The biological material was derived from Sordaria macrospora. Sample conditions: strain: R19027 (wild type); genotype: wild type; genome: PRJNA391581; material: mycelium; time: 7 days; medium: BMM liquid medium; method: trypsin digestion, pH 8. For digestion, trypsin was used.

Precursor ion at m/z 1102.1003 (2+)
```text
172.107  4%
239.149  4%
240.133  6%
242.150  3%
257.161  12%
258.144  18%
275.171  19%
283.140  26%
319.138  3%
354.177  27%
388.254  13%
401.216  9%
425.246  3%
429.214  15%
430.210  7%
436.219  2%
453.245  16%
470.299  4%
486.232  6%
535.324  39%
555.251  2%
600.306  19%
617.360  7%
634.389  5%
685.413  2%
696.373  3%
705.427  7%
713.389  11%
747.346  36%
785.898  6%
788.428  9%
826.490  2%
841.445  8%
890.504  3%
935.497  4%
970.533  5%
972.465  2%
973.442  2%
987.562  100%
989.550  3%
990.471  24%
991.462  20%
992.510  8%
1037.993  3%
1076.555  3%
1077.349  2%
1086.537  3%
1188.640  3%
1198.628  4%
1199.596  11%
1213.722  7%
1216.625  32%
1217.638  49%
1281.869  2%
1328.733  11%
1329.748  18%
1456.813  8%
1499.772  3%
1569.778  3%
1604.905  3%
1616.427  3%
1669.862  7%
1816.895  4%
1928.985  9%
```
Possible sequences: {"[Gln->pyro-Glu]-QLGFGNFKDILPGQAVFIQK": 0.99}
Formula: C105H159N25O27 | Calculated mass: 2202.1837 Da | Error: +1.1 ppm | Share of listed intensity explained: 69% | Bonds covered: 12 of 19 | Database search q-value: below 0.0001 | From protein: Amidophosphoribosyltransferase (SMACR_04380, A0A8S8ZJQ4) | Measured neutral mass: 2202.186 Da
What each peak is:
m/z 987.562: y9+
m/z 535.324: y4+
m/z 747.346: b7+
m/z 1216.625: b11+
m/z 354.177: int. PGQA
m/z 283.140: int. PGQ
m/z 990.471: b9+
m/z 600.306: b11-NH3++
m/z 275.171: y2+
m/z 258.144: y2-NH3+
m/z 453.245: int. PGQAV
m/z 429.214: b4+
m/z 388.254: y3+
m/z 257.161: y2-H2O+
m/z 1199.596: b11-NH3+
m/z 1328.733: y12+
m/z 401.216: a4+
m/z 705.427: y6+
m/z 617.360: y5-NH3+
m/z 1213.722: y11+
m/z 486.232: b5+
m/z 970.533: y9-NH3+
m/z 634.389: y5+
m/z 1198.628: b11-H2O+
m/z 470.299: int. KDIL
m/z 1188.640: a11+
m/z 242.150: int. IQ
m/z 1569.778: b15+
m/z 1086.537: b10-NH3+
m/z 890.504: y8+
m/z 319.138: int. FGN
m/z 972.465: b9-H2O+
m/z 973.442: b9-NH3+